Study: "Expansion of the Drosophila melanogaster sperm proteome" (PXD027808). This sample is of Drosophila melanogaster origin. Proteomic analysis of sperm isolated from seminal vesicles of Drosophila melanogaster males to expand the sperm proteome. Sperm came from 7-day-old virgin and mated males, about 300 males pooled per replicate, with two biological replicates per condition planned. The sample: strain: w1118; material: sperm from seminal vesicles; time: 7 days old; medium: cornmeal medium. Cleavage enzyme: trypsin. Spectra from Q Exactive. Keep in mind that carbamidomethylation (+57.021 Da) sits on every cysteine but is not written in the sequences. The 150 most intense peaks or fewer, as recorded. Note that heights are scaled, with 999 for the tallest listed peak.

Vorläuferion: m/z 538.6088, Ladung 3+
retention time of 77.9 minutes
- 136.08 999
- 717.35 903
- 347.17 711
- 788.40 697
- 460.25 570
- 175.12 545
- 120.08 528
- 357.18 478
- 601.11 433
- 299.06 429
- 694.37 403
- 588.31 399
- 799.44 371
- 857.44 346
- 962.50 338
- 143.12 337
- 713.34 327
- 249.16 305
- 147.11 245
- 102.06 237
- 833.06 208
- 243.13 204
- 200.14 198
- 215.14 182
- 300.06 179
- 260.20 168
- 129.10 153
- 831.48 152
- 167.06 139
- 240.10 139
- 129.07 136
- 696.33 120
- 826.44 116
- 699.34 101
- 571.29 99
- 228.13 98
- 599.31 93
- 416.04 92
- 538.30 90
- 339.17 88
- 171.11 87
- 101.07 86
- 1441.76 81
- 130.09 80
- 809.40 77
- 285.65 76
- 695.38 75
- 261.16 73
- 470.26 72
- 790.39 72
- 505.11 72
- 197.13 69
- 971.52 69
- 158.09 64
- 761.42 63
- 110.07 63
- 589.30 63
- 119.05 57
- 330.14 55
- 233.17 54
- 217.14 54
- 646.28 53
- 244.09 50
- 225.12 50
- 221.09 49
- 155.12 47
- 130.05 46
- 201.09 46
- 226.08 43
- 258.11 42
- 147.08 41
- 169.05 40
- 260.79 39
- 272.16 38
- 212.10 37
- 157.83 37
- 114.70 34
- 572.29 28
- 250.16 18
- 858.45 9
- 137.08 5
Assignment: LENLENLAEQLGDR (99%)
Molecular formula: C67H112N20O26; Monoisotopic mass: 1612.8057 Da; Matched intensity: 51%; Bonds covered: 11 of 13; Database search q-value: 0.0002; Protein: Male fertility factor kl5 (kl-5, Q5LJN5); Residues: 244-257; Organism: Drosophila melanogaster
Peak annotations: y6 at 717.35; y3 at 347.17; y7 at 788.40; y4 at 460.25; y1 at 175.12; b3 at 357.18; y5 at 588.31; internal-LG-CO at 143.12; b6 at 713.34; imm. E at 102.06; b2 at 243.13; internal-NL-CO at 200.14; a2 at 215.14; internal-EQ-H2O at 240.10; b6-NH3 at 696.33; b7 at 826.44; y6-H2O at 699.34; y5-NH3 at 571.29; internal-NL at 228.13; b5 at 599.31; b3-H2O at 339.17; internal-LG at 171.11; imm. Q at 101.07; b7-NH3 at 809.40; y5-H2O²⁺ at 285.65; b4 at 470.26; y1-NH3 at 158.09; y3-NH3 at 330.14; internal-EN at 244.09; b2-H2O at 225.12; internal-AE at 201.09; internal-EN-H2O at 226.08; internal-EQ at 258.11; y5-NH3 13C at 572.29